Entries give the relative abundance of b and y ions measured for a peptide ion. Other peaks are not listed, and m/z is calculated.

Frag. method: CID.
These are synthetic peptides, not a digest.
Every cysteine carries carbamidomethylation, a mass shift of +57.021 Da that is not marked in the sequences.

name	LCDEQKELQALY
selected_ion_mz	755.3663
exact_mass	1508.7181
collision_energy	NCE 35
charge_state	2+
#m/z	height	annotation
274.122	17	b2
295.165	57	y2
366.202	30	y3
389.149	27	b3
452.197	4	b7++
494.261	40	y4
496.774	1	y8++
508.740	12	b8++
518.192	48	b4
561.295	2	y9++
572.769	79	b9++
607.345	24	y5
608.287	999	b10++
646.250	146	b5
664.829	940	b11++
736.388	7	y6
774.345	58	b6
864.483	33	y7
903.388	53	b7
992.541	19	y8
1016.472	123	b8
1121.584	12	y9
1144.530	155	b9
1215.567	151	b10
1236.611	39	y10
1328.651	8	b11
1396.641	1	y11
$$$$

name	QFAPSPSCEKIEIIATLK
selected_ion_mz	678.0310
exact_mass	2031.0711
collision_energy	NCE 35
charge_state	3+
#m/z	height	annotation
260.197	25	y2
273.186	14	y5++
276.134	99	b2
347.171	96	b3
361.245	64	y3
394.250	35	y7++
432.282	57	y4
444.224	30	b4
450.792	43	y8++
531.256	32	b5
545.366	84	y5
579.361	64	y10++
623.300	37	b11++
628.309	58	b6
658.450	393	y6
659.376	470	y11++
687.822	43	b12++
702.892	25	y12++
715.341	29	b7
744.364	42	b13++
751.418	411	y13++
787.492	137	y7
794.934	158	y14++
836.424	40	b15++
843.461	999	y15++
875.372	41	b8
878.979	875	y16++
886.948	113	b16++
900.576	123	y8
943.490	56	b17++
952.514	89	y17++
1004.414	20	b9
1028.671	18	y9
1157.714	34	y10
1245.593	3	b11
1317.745	1	y11
1374.636	3	b12
1404.777	4	y12
$$$$

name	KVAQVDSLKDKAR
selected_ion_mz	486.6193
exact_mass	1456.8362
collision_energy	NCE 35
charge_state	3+
#m/z	height	annotation
150.108	1	b3++
175.119	22	y1
214.137	1	b4++
228.171	15	b2
245.143	10	y4++
246.156	15	y2
263.671	2	b5++
299.208	16	b3
309.190	40	y5++
321.184	1	b6++
364.701	7	b7++
365.732	15	y6++
374.251	102	y3
409.248	381	y7++
421.243	1	b8++
427.266	8	b4
466.762	35	y8++
485.290	1	b9++
489.278	10	y4
516.296	31	y9++
526.335	8	b5
542.803	38	b10++
580.325	54	y10++
606.851	62	b11++
615.844	569	y11++
617.373	60	y5
641.362	105	b6
642.370	50	b12++
665.378	999	y12++
728.394	16	b7
730.457	9	y6
817.489	24	y7
841.478	28	b8
932.516	14	y8
969.573	4	b9
1031.584	11	y9
1084.600	2	b10
1159.643	1	y10
1212.695	1	b11
$$$$